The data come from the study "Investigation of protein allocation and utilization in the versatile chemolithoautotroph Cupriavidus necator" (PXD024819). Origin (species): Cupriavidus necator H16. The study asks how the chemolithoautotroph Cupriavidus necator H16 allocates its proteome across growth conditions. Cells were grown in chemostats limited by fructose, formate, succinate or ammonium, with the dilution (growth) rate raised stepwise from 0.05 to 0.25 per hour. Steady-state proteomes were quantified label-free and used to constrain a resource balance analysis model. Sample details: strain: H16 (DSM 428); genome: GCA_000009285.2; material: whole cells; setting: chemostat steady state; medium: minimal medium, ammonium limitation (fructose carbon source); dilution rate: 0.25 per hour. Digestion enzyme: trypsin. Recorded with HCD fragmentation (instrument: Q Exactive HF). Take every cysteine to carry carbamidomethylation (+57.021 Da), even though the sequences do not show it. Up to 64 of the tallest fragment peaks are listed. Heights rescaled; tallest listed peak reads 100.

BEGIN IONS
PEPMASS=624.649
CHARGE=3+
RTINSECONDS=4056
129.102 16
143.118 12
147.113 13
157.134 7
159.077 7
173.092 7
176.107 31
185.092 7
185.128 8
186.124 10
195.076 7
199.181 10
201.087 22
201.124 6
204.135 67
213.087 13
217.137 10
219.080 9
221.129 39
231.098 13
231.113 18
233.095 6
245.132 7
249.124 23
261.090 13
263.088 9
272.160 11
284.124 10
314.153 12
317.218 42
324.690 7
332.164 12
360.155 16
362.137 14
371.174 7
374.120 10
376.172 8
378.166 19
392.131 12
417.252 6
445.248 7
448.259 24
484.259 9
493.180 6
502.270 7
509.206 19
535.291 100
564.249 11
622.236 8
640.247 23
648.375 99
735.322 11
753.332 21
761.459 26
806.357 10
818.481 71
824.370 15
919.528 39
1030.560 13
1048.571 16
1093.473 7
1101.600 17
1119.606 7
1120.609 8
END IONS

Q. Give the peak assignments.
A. 147.113 y1 | 204.135 y2 | 317.218 y3 | 448.259 y4 | 535.291 y5 | 648.375 y6 | 324.690 y6++ | 761.459 y7 | 818.481 y8 | 919.528 y9 | 1048.571 y10 | 1119.606 y11 | 249.124 b2 | 378.166 b3 | 509.206 b4 | 640.247 b5 | 753.332 b6 | 824.370 b7 | 129.102 y1-H2O | 186.124 y2-H2O | 1030.560 y10-H2O | 1101.600 y11-H2O | 231.113 b2-H2O | 360.155 b3-H2O | 622.236 b5-H2O | 735.322 b6-H2O | 806.357 b7-H2O | 1093.473 b10-H2O | 221.129 a2 | 157.134 int. LA-CO | 159.077 int. TG | 173.092 int. AE-CO | 185.128 int. LA | 201.087 int. AE | 201.124 int. IS | 213.087 int. TE-H2O | 217.137 int. ML-CO | 219.080 int. SM | 231.098 int. TE | 233.095 int. EM-CO | 245.132 int. ML | 261.090 int. EM | 263.088 int. MM | 272.160 int. TGL | 314.153 int. ISM-H2O | 332.164 int. ISM | 362.137 int. TEM | 374.120 int. EMM-H2O | 376.172 int. MML | 392.131 int. EMM | 445.248 int. LISM | 493.180 int. TEMM | 1120.609 y11 iso1

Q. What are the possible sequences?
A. FTEMMLAETGLISMIGK, confident

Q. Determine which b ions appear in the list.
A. b2, b3, b4, b5, b6 and b7.